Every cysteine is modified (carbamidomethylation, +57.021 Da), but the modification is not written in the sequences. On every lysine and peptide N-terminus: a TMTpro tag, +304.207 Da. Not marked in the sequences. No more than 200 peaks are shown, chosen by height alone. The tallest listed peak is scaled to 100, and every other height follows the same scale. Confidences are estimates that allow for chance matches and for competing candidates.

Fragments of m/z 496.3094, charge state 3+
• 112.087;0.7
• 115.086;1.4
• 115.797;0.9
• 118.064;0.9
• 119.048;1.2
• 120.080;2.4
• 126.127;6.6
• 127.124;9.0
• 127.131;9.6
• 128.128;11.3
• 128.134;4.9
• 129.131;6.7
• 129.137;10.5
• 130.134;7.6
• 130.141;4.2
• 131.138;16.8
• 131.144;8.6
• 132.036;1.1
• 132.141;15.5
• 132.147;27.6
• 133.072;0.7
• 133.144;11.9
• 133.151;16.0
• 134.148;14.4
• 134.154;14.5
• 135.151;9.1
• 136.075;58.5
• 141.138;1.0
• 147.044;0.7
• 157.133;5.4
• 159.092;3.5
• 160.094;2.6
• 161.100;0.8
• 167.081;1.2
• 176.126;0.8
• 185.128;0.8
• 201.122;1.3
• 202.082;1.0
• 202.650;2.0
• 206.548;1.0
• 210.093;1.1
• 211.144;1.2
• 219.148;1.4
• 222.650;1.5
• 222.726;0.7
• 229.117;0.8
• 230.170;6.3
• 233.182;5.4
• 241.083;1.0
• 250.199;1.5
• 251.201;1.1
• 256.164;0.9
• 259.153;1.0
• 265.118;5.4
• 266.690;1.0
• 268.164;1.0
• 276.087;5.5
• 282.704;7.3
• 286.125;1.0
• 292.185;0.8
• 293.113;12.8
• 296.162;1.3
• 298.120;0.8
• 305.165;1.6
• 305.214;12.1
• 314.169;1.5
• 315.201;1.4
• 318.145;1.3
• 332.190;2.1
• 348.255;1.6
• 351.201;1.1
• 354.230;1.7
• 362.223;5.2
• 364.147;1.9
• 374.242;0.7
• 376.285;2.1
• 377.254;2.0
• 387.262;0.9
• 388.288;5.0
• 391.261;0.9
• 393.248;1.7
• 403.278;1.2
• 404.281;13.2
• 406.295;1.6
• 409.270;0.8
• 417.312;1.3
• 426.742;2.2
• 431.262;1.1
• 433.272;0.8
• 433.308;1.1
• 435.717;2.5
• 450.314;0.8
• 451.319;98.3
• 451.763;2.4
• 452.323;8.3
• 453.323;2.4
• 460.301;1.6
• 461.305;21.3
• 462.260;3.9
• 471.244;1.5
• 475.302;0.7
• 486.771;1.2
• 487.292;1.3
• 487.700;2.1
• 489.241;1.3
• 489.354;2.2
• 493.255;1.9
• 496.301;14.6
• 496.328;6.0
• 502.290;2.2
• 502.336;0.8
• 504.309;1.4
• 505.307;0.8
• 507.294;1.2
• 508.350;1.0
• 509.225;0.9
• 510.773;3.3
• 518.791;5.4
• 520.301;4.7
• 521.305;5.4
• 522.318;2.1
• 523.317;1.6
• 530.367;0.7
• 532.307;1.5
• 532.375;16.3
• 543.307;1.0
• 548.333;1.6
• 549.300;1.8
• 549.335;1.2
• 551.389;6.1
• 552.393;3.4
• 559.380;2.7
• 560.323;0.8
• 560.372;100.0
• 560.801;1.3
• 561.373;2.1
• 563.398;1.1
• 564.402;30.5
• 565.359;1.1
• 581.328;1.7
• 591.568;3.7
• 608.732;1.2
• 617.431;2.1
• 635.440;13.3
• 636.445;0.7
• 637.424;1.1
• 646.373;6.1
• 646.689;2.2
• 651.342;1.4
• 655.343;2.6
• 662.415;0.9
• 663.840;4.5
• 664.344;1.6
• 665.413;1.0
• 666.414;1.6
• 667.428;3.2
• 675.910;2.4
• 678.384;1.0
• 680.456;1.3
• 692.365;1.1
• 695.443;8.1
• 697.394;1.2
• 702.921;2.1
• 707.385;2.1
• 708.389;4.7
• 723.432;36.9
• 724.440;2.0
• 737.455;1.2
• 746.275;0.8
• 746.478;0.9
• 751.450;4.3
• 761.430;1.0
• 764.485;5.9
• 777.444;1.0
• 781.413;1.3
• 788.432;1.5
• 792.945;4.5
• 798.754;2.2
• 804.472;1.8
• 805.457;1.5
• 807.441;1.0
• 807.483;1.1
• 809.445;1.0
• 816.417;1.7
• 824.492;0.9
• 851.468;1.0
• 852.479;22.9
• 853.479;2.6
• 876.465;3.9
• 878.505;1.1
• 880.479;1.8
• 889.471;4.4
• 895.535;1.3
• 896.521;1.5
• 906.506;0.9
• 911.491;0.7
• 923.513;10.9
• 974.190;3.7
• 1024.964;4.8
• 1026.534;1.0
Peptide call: VGVYEALK (very high, 99%)
PTMs: only the fixed ones | Calculated monoisotopic mass: 1485.9052 Da | Precursor error: +0.8 ppm | Intensity explained: 71% | Bond coverage: 7 of 7 | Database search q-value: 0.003 | Source protein: Malate dehydrogenase, cytoplasmic (MDH1, P40925) | Protein positions: 207-214 | Protein's organism: Homo sapiens
Peak assignments: 126.127 tag reporter, 127.124 tag reporter, 127.131 tag reporter, 128.128 tag reporter, 128.134 tag reporter, 129.131 tag reporter, 129.137 tag reporter, 130.134 tag reporter, 130.141 tag reporter, 131.138 tag reporter, 131.144 tag reporter, 132.141 tag reporter, 132.147 tag reporter, 133.144 tag reporter, 133.151 tag reporter, 134.148 tag reporter, 134.154 tag reporter, 135.151 tag reporter, 136.075 imm Y, 157.133 int AL-CO, 185.128 int AL, 265.118 int YE-CO, 282.704 y2^2+, 293.113 int YE, 296.162 int EAL-H2O, 305.214 tag ion, 314.169 int EAL, 364.147 int YEA, 376.285 a1, 404.281 b1, 433.308 a2, 451.319 y1, 452.323 y1 isotope, 453.323 y1 2nd isotope, 461.305 b2, 532.375 a3, 560.372 b3, 561.373 b3 isotope, 564.402 y2, 617.431 y3-H2O, 635.440 y3, 636.445 y3 isotope, 695.443 a4, 723.432 b4, 724.440 b4 isotope, 746.478 y4-H2O, 764.485 y4, 852.479 b5, 853.479 b5 isotope, 923.513 b6

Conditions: Sample source (organism): Homo sapiens. Sample conditions: run type: fraction series; material: spinal cord tissue; extract: high-pH reversed-phase peptide fraction; fraction: 06. Digested with trypsin. The peptide ions were fragmented by HCD; the mass spectrometer was Orbitrap Astral.